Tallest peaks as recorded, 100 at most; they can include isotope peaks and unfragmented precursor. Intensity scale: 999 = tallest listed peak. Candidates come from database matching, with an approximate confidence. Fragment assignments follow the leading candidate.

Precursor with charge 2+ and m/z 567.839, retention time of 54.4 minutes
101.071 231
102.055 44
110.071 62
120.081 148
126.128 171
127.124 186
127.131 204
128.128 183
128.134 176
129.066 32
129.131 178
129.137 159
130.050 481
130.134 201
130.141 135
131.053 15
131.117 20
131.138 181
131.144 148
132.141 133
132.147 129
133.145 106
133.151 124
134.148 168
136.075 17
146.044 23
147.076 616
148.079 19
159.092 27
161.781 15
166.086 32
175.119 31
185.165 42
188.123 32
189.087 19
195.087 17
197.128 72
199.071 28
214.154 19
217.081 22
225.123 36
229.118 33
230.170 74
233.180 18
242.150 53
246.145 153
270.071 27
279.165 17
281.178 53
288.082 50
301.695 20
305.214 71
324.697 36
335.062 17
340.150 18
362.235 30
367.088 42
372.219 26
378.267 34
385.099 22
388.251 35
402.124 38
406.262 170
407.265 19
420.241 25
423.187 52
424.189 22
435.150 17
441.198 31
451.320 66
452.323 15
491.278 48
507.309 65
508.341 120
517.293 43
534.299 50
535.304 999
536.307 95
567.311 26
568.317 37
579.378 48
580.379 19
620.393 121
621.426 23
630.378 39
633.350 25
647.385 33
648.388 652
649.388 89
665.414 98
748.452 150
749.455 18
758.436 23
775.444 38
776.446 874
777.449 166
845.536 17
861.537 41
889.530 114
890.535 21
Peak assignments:
- 147.076: y1 +Q
- 246.145: y2 +V
- 406.262: b1 +(tmtpro)-T
- 535.304: b2 +E
- 648.388: b3 +I
- 776.446: b4 +Q
- 889.530: b5 +L
- 129.066: y1-H2O
- 229.118: y2-NH3
- 517.293: b2-H2O
- 630.378: b3-H2O
- 758.436: b4-H2O
- 378.267: a1
- 507.309: a2
- 620.393: a3
- 748.452: a4
- 861.537: a5
- 214.154: IQ-CO internal
- 242.150: IQ internal
- 101.071: Imm-Q
- 102.055: Imm-E
- 305.214: intact tag
- 126.128: tag reporter
- 127.124: tag reporter
- 127.131: tag reporter
- 128.128: tag reporter
- 128.134: tag reporter
- 129.131: tag reporter
- 129.137: tag reporter
- 130.134: tag reporter
- 130.141: tag reporter
- 131.138: tag reporter
- 131.144: tag reporter
- 132.141: tag reporter
- 132.147: tag reporter
- 133.145: tag reporter
- 133.151: tag reporter
- 134.148: tag reporter
- 148.079: y1 isotope
- 407.265: b1 isotope
- 536.307: b2 isotope
- 649.388: b3 isotope
- 749.455: a4 isotope
- 777.449: b4 isotope
- 890.535: b5 isotope
Peptide matches:
1. (tmtpro)-TEIQLVQ | confident
Chemical formula: C44[13C]7H88N10[15N]2O16; Calculated mass: 1133.6617 Da; Intensity explained: 75%; Backbone bonds with an ion: 6 of 6; Source protein: Ornithine decarboxylase (ODC1, P11926); Position in protein: 93-99; Precursor neutral mass: 1133.663 Da; Termini: one end was not made by the enzyme; Residues whose order the peaks leave open: none

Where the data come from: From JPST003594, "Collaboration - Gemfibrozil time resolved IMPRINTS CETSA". This sample is of Homo sapiens origin. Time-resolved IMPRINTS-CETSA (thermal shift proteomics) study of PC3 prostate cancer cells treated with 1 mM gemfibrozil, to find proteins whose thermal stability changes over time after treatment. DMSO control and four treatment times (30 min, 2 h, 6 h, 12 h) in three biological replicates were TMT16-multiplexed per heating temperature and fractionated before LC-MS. enzyme=trypsin. Spectra were recorded on Q Exactive using HCD fragmentation.